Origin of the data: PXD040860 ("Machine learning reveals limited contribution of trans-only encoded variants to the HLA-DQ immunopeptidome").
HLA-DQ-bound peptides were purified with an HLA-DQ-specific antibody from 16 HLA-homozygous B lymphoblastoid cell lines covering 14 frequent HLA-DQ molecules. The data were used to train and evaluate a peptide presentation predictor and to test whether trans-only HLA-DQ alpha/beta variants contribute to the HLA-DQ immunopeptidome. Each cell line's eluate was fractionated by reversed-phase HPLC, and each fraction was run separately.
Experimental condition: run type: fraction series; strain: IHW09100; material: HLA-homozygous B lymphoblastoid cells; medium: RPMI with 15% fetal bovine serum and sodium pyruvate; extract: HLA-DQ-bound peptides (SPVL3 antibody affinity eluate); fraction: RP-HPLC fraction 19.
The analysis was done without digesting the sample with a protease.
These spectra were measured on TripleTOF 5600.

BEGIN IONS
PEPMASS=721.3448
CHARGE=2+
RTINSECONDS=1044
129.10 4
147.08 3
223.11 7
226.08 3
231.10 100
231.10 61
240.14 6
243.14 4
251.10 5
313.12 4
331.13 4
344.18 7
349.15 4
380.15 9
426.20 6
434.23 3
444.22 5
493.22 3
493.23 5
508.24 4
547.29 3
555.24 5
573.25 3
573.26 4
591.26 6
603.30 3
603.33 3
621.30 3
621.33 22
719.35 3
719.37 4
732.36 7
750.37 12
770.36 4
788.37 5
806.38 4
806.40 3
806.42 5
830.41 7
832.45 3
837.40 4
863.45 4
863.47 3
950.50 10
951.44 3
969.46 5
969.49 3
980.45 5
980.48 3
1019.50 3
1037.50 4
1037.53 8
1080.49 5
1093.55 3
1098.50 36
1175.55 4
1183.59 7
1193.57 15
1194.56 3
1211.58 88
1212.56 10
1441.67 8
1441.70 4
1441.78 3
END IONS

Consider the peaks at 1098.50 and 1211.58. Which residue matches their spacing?
The residue mass of leucine or isoleucine (L/I) is 113.08, which matches the gap of 113.08.

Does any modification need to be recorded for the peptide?
No reportable modification.

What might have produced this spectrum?
SSSSLEKSYELPD (confidence 0.99)

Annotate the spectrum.
ion	m/z
y2	231.10
y3	344.18
y7++	426.20
y8	980.45
y9	1093.55
y9++	547.29
b4	349.15
b6	591.26
b7	719.35
b8	806.38
b9	969.46
b10	1098.50
b11	1211.58
b4-H2O	331.13
b5-H2O	444.22
b6-H2O	573.25
b8-H2O	788.37
b9-H2O	951.44
b10-H2O	1080.49
b11-H2O	1193.57
b11-NH3	1194.56
a2	147.08
a11	1183.59
prec	1441.67
internal SY-CO	223.11
internal LE	243.14
internal SY	251.10
internal SYE	380.15
internal SYEL	493.23
internal EKSY	508.24

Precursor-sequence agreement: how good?
Error +9.0 ppm vs. calculated m/z 721.3383.

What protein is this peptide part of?
Actin, cytoplasmic 2 (ACTG1, P63261), residues 232 to 244; number of other genes with the same peptide: 9.

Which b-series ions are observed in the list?
b4, b6, b7, b8, b9, b10 and b11.

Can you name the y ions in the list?
y2, y3, y7, y8 and y9.